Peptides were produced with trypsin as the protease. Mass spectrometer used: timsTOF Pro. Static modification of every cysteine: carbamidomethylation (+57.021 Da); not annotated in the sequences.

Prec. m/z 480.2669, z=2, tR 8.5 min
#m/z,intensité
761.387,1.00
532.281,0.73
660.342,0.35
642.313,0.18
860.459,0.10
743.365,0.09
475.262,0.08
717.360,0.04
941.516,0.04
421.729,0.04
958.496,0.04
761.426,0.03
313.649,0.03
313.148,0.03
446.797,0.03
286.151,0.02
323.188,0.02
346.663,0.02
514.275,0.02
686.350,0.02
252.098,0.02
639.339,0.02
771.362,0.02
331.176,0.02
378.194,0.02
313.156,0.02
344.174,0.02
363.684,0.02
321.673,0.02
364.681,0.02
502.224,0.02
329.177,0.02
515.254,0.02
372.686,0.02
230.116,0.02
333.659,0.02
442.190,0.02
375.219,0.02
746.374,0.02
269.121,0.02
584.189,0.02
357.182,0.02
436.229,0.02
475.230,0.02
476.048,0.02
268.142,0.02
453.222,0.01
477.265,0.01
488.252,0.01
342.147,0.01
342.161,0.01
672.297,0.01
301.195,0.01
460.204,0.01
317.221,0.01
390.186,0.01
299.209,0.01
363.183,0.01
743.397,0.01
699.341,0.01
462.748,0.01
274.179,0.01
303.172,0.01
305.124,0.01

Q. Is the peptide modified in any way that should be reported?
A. Modifications to report: none.

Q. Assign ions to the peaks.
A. 303.172 (y2); 475.262 (y4); 532.281 (y5); 660.342 (y6); 761.387 (y7); 860.459 (y8); 286.151 (y2-NH3); 357.182 (y3-NH3); 514.275 (y5-H2O); 515.254 (y5-NH3); 321.673 (y6-H2O++); 743.365 (y7-H2O); 372.686 (y7-NH3++); 421.729 (y8-H2O++); 639.339 (b7-H2O)

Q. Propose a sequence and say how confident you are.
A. VVTQGTAQR
Estimated confidence: 0.99

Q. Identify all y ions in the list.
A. y2, y4, y5, y6, y7 and y8.

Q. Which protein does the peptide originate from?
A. Multimodular transpeptidase-transglycosylase PbpC (pbpC, A0A0H3CES2), residues 599 to 607.